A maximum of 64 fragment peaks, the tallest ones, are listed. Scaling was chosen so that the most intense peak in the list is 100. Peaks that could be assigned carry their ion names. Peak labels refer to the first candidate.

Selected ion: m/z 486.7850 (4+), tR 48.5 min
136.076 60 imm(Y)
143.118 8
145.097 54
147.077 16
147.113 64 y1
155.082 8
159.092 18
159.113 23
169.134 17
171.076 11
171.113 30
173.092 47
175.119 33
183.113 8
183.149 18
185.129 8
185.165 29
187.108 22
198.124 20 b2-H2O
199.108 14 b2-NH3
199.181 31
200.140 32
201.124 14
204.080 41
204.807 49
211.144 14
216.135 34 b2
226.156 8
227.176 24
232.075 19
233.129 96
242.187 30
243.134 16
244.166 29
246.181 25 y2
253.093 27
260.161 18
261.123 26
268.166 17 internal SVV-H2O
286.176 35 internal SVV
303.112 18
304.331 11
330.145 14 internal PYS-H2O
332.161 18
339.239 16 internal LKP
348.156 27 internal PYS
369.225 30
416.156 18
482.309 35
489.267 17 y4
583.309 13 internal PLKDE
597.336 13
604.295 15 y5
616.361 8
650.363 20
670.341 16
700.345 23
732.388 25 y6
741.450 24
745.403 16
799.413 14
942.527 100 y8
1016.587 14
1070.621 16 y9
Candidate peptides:
1. SKPYSVVLKPLKDENVK - 0.99
PTMs: none
Mass error: +0.9 ppm
Cleavages seen: 8 of 16
Stretches of unproven order: S1-K2, P3-L8, P10-L11, E14-N15

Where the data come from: For digestion, trypsin was used. The experiment used Q Exactive as its mass spectrometer.